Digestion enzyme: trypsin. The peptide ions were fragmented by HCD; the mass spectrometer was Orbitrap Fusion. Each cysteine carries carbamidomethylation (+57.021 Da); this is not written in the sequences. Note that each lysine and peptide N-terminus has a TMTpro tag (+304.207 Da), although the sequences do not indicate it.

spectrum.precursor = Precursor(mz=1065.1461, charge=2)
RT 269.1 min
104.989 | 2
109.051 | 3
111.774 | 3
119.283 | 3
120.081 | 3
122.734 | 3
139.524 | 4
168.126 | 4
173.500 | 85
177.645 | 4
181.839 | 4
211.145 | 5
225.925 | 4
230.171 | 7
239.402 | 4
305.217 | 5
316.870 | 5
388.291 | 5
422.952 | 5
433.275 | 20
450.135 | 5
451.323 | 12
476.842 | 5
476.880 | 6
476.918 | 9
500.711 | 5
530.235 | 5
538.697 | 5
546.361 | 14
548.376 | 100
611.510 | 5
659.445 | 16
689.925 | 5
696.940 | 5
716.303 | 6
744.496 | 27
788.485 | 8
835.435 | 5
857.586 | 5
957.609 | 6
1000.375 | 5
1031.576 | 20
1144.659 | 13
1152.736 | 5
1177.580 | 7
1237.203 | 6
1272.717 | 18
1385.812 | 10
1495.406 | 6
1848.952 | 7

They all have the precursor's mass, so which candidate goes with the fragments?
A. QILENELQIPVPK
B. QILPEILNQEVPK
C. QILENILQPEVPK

QILENELQIPVPK, candidate A. How many b and y ions does each candidate match? 12 for A, 5 for B and 6 for C.

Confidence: confident
Peak labels: y2 548.38 | y4 744.50 | b1 433.28 | b6 1031.58 | b8 1272.72 | b3 659.45 | b2 546.36 | b7 1144.66 | y1 451.32 | b9 1385.81 | b4 788.49 | y5 857.59 | cleaved tag 305.22 | internal IP 211.15